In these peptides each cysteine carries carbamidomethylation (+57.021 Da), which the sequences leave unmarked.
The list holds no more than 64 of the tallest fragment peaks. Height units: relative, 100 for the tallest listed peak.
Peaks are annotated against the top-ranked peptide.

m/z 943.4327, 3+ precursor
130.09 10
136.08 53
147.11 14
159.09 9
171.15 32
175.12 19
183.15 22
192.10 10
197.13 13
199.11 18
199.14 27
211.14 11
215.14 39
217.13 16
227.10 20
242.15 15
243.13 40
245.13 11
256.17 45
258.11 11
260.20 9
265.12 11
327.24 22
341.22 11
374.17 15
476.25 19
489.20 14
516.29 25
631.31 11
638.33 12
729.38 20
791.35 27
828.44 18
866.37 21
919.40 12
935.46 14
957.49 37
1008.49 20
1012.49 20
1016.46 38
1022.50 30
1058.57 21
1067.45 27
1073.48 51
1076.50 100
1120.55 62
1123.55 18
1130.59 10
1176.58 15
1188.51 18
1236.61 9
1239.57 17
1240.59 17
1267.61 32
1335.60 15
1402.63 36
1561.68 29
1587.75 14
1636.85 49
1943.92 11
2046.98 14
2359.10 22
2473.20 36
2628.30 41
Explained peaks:
- y1 +R, 175.12
- y5, 516.29
- y6 +D, 631.31
- y7 +C, 791.35
- y8 +Q, 919.40
- y9 +P, 1016.46
- y10 +G, 1073.48
- y11 +D, 1188.51
- y14 +PEF, 1561.68
- b2 +IM, 245.13
- b6, 729.38
- b7 +V, 828.44
- b8 +E, 957.49
- b9 +Y, 1120.55
- b10 +F, 1267.61
- a2, 217.13
- FPE internal, 374.17
- PEFD internal, 489.20
- imm. Y, 136.08
Suggested sequence: IMFSHLVEYFPEFDGPQCDAQAAR [confident, 99%]
Modifications: only the fixed ones | Formula: C127H182N32O38S2 | Theoretical neutral mass: 2827.2734 Da | Share of listed intensity explained: 34% | Backbone bonds with an ion: 14 of 23 | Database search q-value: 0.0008 | Protein: Guanine nucleotide-binding protein subunit alpha (NEMVEDRAFT_v1g242737, A7S470) | Position in protein: 277-300 | Measured neutral mass: 2827.276 Da

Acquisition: Sample species: Nematostella vectensis. The protease here was trypsin. MS instrument: Q Exactive. The software merged each recognised isotope cluster into one peak at charge 1.